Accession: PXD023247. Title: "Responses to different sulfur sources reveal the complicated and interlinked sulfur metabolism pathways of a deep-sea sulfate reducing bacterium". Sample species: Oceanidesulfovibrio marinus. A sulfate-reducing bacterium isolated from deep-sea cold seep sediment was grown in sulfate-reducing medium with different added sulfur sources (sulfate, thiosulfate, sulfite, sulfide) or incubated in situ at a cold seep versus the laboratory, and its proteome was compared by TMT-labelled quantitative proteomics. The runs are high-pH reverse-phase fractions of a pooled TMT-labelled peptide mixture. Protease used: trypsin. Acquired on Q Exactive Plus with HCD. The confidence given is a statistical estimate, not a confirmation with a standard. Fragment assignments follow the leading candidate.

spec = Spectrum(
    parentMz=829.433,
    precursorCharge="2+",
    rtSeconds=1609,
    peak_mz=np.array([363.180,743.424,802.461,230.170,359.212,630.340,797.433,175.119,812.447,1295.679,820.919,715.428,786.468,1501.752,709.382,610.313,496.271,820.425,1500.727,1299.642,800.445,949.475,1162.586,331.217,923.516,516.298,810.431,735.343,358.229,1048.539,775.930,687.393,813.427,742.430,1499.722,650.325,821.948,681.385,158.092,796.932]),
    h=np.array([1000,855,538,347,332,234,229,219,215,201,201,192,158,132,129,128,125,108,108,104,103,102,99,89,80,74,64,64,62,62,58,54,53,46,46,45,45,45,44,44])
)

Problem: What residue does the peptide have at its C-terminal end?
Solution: R, that is, arginine.

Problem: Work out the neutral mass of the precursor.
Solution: 1656.851 Da, which is the difference m/z − 1.00728 multiplied by 2.

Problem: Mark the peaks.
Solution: 158.092 = y1-NH3, 175.119 = y1, 230.170 = tag ion, 331.217 = a1, 359.212 = b1, 363.180 = y3, 496.271 = b2, 610.313 = b3, 650.325 = y12^2, 681.385 = a4, 709.382 = b4, 735.343 = y7, 810.431 = b5, 820.425 = prec-H2O^2, 820.919 = prec-NH3^2, 923.516 = b6, 949.475 = y9, 1048.539 = y10, 1162.586 = y11, 1295.679 = b10, 1299.642 = y12

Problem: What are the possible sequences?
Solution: [TMT6plex]-EHNVTLSLGDGMR
Confidence in the match: high, 99%

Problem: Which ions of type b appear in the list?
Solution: b1, b2, b3, b4, b5, b6 and b10.

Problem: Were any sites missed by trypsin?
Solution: The peptide contains none.

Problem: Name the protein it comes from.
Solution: Phosphomethylpyrimidine synthase (thiC, A0ABX6NIP5), residues 219 to 231; number of other genes with the same peptide: 1.